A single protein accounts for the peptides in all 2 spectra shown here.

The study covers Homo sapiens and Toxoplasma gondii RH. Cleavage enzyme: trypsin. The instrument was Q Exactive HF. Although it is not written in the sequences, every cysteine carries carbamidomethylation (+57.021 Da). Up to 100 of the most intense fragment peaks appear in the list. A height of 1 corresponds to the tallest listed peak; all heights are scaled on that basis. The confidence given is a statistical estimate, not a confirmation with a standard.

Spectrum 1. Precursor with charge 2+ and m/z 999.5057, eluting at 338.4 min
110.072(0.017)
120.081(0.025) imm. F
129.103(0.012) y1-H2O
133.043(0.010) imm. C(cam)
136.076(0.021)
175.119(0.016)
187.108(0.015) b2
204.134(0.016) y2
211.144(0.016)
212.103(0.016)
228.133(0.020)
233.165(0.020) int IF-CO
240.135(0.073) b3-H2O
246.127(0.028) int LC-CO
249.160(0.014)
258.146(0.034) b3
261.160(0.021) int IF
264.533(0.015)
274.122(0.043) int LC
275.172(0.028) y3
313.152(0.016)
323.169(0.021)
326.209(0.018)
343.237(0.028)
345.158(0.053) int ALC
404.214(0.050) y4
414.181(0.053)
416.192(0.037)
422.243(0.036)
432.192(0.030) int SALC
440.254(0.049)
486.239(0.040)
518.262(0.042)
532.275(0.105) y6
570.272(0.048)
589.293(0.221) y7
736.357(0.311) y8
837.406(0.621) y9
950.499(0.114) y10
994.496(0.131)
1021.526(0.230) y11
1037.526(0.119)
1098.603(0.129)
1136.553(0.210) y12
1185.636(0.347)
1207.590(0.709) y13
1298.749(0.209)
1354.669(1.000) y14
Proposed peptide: VSALCIFADAITFGGAEAGK
Certainty: confident, 99%

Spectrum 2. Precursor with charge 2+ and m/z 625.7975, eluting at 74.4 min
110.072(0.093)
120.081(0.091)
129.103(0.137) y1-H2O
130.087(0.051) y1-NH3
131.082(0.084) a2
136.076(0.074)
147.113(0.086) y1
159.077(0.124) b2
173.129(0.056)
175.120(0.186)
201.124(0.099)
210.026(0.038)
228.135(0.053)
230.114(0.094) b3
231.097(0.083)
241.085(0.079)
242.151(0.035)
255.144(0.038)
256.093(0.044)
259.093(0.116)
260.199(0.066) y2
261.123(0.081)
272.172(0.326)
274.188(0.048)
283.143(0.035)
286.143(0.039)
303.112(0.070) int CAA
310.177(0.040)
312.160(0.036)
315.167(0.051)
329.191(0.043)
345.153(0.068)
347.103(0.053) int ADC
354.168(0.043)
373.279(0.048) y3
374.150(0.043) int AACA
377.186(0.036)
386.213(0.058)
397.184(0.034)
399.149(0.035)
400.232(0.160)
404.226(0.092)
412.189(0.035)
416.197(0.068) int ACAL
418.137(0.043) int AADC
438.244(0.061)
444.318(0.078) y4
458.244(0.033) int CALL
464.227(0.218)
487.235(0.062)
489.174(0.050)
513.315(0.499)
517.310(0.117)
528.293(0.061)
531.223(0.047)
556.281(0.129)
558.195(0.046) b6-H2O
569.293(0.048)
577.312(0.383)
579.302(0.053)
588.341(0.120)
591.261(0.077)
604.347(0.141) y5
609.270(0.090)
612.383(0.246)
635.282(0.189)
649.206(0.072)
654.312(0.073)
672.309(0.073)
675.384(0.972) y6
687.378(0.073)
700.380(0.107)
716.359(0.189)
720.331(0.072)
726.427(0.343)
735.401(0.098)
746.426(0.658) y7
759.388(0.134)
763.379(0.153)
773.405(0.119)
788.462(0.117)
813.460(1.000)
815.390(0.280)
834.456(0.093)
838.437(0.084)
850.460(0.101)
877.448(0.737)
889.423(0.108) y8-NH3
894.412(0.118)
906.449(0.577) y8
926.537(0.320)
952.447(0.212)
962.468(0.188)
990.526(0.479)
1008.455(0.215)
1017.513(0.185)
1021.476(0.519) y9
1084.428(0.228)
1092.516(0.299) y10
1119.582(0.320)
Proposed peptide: SAADCAACALLK
Certainty: confident, 99%

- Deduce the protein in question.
  HEAT repeat-containing protein (BN1205_106360, B6KR25, Toxoplasma gondii).

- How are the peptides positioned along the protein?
  VSALCIFADAITFGGAEAGK (966-985), SAADCAACALLK (1059-1070).

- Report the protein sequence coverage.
  Covered: 32 of 1173 residues = 3%.